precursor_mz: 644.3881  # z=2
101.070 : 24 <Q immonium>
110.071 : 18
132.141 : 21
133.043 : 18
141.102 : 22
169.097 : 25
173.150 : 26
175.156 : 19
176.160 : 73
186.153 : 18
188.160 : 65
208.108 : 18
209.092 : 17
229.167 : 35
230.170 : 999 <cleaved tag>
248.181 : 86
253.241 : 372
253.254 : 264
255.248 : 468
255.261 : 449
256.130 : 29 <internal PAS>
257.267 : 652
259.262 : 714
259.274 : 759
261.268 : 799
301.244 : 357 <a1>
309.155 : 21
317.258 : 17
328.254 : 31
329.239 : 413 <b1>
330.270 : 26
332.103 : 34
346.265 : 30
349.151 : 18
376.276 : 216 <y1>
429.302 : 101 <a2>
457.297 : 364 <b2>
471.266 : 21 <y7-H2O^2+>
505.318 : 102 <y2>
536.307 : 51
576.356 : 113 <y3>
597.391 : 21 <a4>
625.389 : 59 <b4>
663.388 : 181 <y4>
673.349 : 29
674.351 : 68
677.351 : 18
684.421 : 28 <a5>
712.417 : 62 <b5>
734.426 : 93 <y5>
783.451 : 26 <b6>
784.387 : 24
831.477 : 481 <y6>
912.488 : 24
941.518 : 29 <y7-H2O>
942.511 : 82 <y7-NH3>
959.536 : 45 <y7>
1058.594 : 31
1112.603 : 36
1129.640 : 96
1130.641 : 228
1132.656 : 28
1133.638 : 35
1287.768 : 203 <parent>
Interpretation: [TMT6plex]-VQPASAEK[TMT6plex]
Reliability: high, 99%
PTMs: a TMT 6/10/11-plex tag on the N-terminus and a TMT 6/10/11-plex tag on K8; Calculated monoisotopic mass: 1286.7600 Da; Cleavages seen: 7 of 7; Organism: Mytilus galloprovincialis; Precursor neutral mass: 1286.762 Da; Cleavage: one end was not made by the enzyme; Order taken from the database: none

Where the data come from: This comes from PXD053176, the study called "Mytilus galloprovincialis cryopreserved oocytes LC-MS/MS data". Species sampled: Mytilus galloprovincialis. Protein cleavage by trypsin. Spectra were acquired on LTQ Orbitrap Elite.